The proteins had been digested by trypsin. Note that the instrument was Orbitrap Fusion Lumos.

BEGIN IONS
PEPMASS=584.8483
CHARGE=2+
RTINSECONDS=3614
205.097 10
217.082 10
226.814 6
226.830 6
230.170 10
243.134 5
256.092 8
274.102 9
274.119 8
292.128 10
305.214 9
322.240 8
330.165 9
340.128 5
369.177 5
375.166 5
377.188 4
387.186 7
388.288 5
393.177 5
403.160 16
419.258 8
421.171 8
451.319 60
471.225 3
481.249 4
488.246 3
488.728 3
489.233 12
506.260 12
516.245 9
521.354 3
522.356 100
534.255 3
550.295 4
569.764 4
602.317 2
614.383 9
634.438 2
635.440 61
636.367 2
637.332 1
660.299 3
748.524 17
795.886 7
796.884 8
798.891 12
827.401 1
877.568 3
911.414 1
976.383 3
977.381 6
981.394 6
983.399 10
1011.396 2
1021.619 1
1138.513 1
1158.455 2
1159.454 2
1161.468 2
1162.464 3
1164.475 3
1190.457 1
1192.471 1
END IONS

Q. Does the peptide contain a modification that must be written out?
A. Yes, this peptide has a TMTpro tag on K8.

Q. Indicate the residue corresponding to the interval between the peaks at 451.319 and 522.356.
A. Measured gap 71.037 versus residue mass 71.037: a match to alanine (A).

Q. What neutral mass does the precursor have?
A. Neutral mass = 2 × (m/z − 1.00728) = 1167.682 Da.

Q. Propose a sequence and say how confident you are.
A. FGSELLAK(+304.21)
Confidence: 99%

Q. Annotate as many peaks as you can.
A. 205.097: b2, 217.082: int(SE), 243.134: int(EL), 256.092: int(GSE-H2O), 274.102: int(GSE), 274.119: b3-H2O, 292.128: b3, 305.214: intact tag, 330.165: int(SEL), 387.186: int(GSEL), 393.177: a4, 403.160: b4-H2O, 421.171: b4, 451.319: y1, 506.260: a5, 516.245: b5-H2O, 522.356: y2, 534.255: b5, 635.440: y3, 748.524: y4, 877.568: y5, 1021.619: y7

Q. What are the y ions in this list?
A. y1, y2, y3, y4, y5 and y7.

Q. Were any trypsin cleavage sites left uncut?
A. Count: 0.

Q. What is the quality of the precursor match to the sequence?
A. The error is -0.3 ppm, given a calculated m/z of 584.8485.

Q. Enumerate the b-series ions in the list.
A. b2, b3, b4 and b5.